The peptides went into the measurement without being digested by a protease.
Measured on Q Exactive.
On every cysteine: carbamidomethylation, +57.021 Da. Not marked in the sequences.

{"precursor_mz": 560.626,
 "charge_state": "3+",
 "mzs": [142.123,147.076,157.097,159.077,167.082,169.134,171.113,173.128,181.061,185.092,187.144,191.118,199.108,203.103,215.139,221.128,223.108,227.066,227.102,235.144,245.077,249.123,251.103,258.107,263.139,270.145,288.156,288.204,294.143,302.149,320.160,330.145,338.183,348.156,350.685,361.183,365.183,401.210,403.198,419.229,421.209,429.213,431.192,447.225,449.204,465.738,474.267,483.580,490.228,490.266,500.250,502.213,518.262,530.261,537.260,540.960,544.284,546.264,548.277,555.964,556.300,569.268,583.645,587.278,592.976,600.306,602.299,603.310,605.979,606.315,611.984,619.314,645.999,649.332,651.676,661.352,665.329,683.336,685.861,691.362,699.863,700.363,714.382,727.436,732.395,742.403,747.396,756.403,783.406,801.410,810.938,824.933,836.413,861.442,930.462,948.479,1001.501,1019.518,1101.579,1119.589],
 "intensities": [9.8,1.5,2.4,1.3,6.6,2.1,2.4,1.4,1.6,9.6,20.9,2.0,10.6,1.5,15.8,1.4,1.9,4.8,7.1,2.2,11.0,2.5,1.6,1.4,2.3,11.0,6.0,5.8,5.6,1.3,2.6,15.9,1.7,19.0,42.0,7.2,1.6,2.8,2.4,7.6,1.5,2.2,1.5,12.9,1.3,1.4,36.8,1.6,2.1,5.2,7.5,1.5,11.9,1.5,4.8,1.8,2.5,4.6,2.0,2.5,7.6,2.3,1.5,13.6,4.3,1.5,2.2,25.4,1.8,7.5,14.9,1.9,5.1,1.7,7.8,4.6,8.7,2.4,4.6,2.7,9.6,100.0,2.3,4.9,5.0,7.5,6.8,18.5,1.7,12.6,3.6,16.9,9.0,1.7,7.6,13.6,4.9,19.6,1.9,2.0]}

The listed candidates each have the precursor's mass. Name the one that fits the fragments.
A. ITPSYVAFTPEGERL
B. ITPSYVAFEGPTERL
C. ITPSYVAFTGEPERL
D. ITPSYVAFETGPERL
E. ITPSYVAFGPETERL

A, i.e. ITPSYVAFTPEGERL.

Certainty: 99%
Peak annotations:
m/z 288.204: y2 +RL
m/z 474.267: y4 +GE
m/z 603.310: y5 +E
m/z 700.363: y6 +P
m/z 350.685: y6²⁺
m/z 801.410: y7 +T
m/z 401.210: y7²⁺
m/z 948.479: y8 +F
m/z 1019.518: y9 +A
m/z 215.139: b2 +IT
m/z 661.352: b6
m/z 732.395: b7 +A
m/z 683.336: y6-NH3
m/z 783.406: y7-H2O
m/z 930.462: y8-H2O
m/z 465.738: y8-H2O²⁺
m/z 1001.501: y9-H2O
m/z 714.382: b7-H2O
m/z 187.144: a2
m/z 157.097: internal PS-CO
m/z 167.082: internal PS-H2O
m/z 171.113: internal VA
m/z 185.092: internal PS
m/z 199.108: internal TP
m/z 221.128: internal FT-CO
m/z 223.108: internal SY-CO
m/z 227.102: internal PE
m/z 235.144: internal YV-CO
m/z 249.123: internal FT
m/z 251.103: internal SY
m/z 263.139: internal YV
m/z 302.149: internal AFT-H2O
m/z 320.160: internal AFT
m/z 330.145: internal PSY-H2O
m/z 348.156: internal PSY
m/z 419.229: internal VAFT
m/z 421.209: internal SYVA
m/z 447.225: internal PSYV
m/z 449.204: internal TPSY
m/z 518.262: internal PSYVA
m/z 569.268: internal PEGER
m/z 665.329: internal PSYVAF